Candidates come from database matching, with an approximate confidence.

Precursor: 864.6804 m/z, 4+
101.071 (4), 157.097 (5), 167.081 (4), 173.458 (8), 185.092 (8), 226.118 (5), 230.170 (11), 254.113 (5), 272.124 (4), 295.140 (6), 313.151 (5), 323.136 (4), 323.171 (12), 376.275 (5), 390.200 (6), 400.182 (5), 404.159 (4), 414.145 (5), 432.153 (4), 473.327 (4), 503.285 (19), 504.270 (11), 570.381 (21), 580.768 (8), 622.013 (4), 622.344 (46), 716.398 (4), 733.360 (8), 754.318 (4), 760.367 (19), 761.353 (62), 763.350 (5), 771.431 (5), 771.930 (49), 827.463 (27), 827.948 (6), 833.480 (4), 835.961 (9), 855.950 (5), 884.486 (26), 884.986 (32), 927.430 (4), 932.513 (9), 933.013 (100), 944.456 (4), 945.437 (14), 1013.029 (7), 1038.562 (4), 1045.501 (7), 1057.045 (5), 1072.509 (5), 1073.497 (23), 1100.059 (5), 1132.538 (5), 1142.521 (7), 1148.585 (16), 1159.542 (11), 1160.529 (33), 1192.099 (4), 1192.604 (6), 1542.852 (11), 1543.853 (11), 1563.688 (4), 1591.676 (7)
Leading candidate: (tmt)-C(cam)LPC(cam)PSQ(deam)SPSSC(cam)PPQPC(cam)TK(tmt)PC(cam)PPK(tmt) (prob. 0.60); alternatively (tmt)-C(cam)LPC(cam)PSQSPSSC(cam)PPQPC(cam)TK(tmt)PC(cam)PPK(tmt) via the M+1 peak (prob. 0.10)
The 1 Da shift has two readings: isotope or deamidation.
Ions assigned for the first candidate: y12++ at 933.013; y9++ at 771.930; y12+++ at 622.344; b8 at 1160.529; y11++ iso1 at 884.986; y5 at 827.463; y11++ at 884.486; b7 at 1073.497; y3 at 570.381; b4 at 760.367; b2 at 503.285; y16++ at 1148.585; int PPQ at 323.171; y9 iso1 at 1543.853; whole tag at 230.170; y9 at 1542.852; y10++ at 835.961; int PS at 185.092; b8-H2O at 1142.521; b12 at 1591.676; y13++ at 1013.029; a7 at 1045.501; y17++ iso1 at 1192.604; b1 at 390.200; y1 at 376.275; y15++ at 1100.059; a8 at 1132.538; int PS-CO at 157.097; int PQ at 226.118; int SPS-H2O at 254.113; a12 at 1563.688; int PSSC(cam) at 432.153; b6 at 944.456; y2 at 473.327; int PC(cam)TK(tmt) at 716.398; int SPS at 272.124; immonium Q at 101.071; int PS-H2O at 167.081; y17++ at 1192.099

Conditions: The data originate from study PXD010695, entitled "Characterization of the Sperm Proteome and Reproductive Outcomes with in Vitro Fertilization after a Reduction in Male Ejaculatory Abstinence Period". Species sampled: Homo sapiens. The sample: material: sperm from semen; clinical group: normal. Proteins were subjected to digestion with trypsin. Which instrument and fragmentation? Orbitrap Fusion and HCD.